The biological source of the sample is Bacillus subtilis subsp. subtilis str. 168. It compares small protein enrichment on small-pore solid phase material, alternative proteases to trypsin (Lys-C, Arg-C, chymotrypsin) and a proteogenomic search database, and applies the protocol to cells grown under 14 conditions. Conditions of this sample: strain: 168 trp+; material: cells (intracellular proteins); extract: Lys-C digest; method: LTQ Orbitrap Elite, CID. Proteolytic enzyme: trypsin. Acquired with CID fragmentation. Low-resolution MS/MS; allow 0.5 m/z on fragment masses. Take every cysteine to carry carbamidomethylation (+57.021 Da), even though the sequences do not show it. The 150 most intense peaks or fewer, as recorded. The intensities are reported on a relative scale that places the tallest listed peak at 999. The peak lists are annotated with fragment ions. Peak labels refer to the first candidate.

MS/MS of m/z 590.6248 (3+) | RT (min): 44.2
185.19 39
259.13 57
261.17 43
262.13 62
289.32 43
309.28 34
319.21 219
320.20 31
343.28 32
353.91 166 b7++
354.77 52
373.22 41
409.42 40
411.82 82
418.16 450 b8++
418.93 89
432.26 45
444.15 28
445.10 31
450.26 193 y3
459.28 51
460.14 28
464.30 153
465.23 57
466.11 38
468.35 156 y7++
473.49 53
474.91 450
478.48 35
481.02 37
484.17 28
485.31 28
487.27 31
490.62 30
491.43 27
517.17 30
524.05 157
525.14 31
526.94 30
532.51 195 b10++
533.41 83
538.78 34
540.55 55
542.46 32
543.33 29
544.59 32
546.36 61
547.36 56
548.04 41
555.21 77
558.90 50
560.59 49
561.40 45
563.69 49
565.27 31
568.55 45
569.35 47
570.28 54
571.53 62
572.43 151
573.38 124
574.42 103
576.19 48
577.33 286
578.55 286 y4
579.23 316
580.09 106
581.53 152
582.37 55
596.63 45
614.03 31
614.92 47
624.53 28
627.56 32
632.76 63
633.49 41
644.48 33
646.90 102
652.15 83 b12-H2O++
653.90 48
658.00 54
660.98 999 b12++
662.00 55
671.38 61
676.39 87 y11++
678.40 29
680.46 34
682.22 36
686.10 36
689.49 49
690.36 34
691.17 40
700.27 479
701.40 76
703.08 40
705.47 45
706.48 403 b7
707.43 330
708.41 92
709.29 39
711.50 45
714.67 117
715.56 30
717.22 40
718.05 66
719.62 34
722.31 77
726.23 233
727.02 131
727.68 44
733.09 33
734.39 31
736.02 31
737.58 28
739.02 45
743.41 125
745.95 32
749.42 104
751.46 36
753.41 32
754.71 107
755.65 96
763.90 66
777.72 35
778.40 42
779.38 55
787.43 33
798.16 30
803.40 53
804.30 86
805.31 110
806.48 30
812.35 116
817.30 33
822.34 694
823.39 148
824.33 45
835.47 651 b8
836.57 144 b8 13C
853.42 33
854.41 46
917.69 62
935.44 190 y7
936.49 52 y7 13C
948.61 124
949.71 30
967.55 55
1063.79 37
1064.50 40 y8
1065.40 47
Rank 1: N[Deamidated]GVFVMGEN[Deamidated]IEQFKR
How sure: possible
Other contenders: N[Deamidated]GVFVMGENIEQ[Deamidated]FKR (unlikely)
Protein match: Metal-binding protein (P5658_09030, A0AC61YZU8)